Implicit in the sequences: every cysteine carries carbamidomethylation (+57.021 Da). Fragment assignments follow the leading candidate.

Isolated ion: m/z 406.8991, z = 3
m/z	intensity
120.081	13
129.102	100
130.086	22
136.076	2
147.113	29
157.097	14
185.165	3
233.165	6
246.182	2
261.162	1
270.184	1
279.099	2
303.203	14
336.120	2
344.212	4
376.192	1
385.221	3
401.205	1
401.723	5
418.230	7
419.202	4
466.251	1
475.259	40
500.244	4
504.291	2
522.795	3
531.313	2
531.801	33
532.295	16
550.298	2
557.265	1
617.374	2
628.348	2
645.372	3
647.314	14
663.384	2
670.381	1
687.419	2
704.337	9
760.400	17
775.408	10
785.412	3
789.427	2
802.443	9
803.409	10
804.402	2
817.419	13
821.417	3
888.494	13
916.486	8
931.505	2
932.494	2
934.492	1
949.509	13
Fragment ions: 120.081 = immonium F | 129.102 = a2 | 130.086 = y1-NH3 | 147.113 = y1 | 157.097 = b2 | 233.165 = IF-CO internal | 246.182 = y2 | 261.162 = IF internal | 270.184 = b3 | 303.203 = y3 | 344.212 = y6^2 | 385.221 = DRI internal | 401.205 = y4-NH3 | 401.723 = y7^2 | 418.230 = y4 | 419.202 = FDR internal | 466.251 = y8-H2O^2 | 475.259 = y8^2 | 500.244 = DRIN[+0.9840] internal | 522.795 = y9-H2O^2 | 531.313 = y5 | 531.801 = y9^2 | 687.419 = y6 | 785.412 = y7-NH3 | 802.443 = y7 | 888.494 = a8 | 916.486 = b8 | 931.505 = y8-H2O | 949.509 = y8
Ranked matches:
- GVIFDRIN[+0.9840]GVK (0.99)
PTMs: deamidation on N8; Calculated mass: 1217.6768 Da; Precursor error: -1.1 ppm; Intensity explained: 75%; Bonds covered: 9 of 10

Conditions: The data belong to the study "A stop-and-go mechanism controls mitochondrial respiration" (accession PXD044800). The biological source of the sample is Saccharomyces cerevisiae. Conditions of this sample: material: mitochondria. The sample was digested using trypsin. Note that the instrument was Orbitrap Exploris 480.